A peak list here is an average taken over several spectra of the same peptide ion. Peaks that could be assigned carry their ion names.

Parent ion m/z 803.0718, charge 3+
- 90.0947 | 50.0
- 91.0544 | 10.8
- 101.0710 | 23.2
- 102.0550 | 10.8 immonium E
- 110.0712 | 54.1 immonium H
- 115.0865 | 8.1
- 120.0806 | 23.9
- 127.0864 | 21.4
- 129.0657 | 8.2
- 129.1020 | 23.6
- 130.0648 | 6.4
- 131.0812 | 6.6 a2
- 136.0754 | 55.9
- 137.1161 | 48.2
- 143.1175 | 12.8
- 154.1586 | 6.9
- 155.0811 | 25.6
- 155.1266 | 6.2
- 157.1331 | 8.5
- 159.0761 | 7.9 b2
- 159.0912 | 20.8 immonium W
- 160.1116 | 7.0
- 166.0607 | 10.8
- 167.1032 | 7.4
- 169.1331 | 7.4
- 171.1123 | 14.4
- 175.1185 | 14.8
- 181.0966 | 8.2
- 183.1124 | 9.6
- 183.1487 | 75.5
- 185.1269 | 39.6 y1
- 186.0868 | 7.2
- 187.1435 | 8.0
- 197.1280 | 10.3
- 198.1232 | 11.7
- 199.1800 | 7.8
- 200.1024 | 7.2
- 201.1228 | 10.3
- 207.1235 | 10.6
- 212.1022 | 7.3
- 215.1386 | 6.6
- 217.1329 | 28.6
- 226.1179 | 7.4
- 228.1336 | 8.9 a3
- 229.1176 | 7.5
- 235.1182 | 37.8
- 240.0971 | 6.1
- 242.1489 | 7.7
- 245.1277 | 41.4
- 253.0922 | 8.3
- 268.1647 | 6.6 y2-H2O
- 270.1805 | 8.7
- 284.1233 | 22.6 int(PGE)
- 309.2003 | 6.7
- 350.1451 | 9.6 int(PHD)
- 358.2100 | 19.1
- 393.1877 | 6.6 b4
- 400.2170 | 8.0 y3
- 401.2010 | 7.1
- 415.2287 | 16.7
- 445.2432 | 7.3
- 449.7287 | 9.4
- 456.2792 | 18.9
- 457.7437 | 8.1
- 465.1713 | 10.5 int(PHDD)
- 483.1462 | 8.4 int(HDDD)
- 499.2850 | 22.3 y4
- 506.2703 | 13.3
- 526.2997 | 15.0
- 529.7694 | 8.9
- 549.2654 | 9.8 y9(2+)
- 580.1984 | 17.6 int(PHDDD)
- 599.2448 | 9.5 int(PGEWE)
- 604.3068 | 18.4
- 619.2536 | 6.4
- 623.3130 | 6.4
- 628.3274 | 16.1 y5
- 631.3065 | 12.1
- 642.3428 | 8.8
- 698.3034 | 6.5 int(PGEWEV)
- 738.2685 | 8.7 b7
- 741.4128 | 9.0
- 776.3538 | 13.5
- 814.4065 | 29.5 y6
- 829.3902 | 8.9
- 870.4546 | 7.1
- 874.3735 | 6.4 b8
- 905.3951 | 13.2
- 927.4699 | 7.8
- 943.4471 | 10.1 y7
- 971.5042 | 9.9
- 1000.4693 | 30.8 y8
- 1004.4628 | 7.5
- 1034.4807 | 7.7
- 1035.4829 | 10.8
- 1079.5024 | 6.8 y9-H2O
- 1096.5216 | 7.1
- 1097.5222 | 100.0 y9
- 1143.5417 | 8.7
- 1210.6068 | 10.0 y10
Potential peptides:
  ASPHDDDK[+8.0142]PILLPGEWEVNTR[+10.0083] - confident
Mods: a heavy SILAC label on K8 and a heavy SILAC label on R21; Molecular formula: C93[13C]12H161N23[15N]6O35; Calculated mass: 2406.1935 Da; Intensity explained: 33%; Bond coverage: 13 of 20; Source protein: Hydroxycarboxylate dehydrogenase B (hcxB, P30178); Taxon: Escherichia coli; Order not shown by the fragments: A1-S2, P3-H4, P9-L11, N19-T20

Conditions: The sample under study is from Escherichia coli. Fragmentation used: HCD.